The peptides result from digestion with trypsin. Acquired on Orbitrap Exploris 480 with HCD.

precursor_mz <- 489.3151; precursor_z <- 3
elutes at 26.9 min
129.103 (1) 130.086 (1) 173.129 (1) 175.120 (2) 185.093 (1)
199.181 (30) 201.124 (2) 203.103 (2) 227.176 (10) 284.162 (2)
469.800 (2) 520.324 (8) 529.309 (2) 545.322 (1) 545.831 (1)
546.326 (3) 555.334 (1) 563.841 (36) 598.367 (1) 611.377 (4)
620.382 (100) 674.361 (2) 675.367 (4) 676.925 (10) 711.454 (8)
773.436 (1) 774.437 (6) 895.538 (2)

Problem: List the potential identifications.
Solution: LILSTARPGIVIGR
Est. probability: 0.99
Lower-ranked matches: none close

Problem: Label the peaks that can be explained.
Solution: internal LS-CO = 173.13; y1 = 175.12; a2 = 199.18; internal LS = 201.12; b2 = 227.18; y9²⁺ = 469.80; y10²⁺ = 520.32; y11²⁺ = 563.84; y12-H2O²⁺ = 611.38; y12²⁺ = 620.38; y13²⁺ = 676.93; y7 = 711.45

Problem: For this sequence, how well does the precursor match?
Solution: The m/z should be 489.3120 in theory, so the error is +6.4 ppm.

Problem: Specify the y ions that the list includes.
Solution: y1, y7, y9, y10, y11, y12 and y13.

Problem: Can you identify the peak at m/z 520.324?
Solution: The signal at m/z 520.324 corresponds to y10²⁺, namely the last 10 residues (TARPGIVIGR), charge 2+.